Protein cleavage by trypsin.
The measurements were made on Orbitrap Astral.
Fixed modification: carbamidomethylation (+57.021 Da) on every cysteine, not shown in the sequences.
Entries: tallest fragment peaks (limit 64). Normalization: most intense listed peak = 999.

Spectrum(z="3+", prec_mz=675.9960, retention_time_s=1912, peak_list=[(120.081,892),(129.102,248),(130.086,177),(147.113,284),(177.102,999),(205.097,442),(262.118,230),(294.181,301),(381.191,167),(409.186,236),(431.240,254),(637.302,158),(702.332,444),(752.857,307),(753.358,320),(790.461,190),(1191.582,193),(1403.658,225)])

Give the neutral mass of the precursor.
Take the m/z, subtract 1.00728, multiply what remains by 3, and you get 2024.966 Da.

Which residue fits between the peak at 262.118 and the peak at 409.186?
It works out to 147.068, which fits phenylalanine (F) (residue mass 147.068).

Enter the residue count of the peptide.
It contains 19 residues.

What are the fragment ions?
147.113 → y1 +K
294.181 → y2 +F
431.240 → y3 +H
790.461 → y6 +LFV
1191.582 → y11
1403.658 → y13 +PD
702.332 → y13^2
752.857 → y14^2 +T
205.097 → b2 +GF
262.118 → b3 +G
409.186 → b4 +F
129.102 → y1-H2O
130.086 → y1-NH3
177.102 → a2
381.191 → a4
120.081 → immonium F
753.358 → y14^2 isotope

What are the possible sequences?
GFGFITPDGGGDDLFVHFK
Estimated confidence: 99%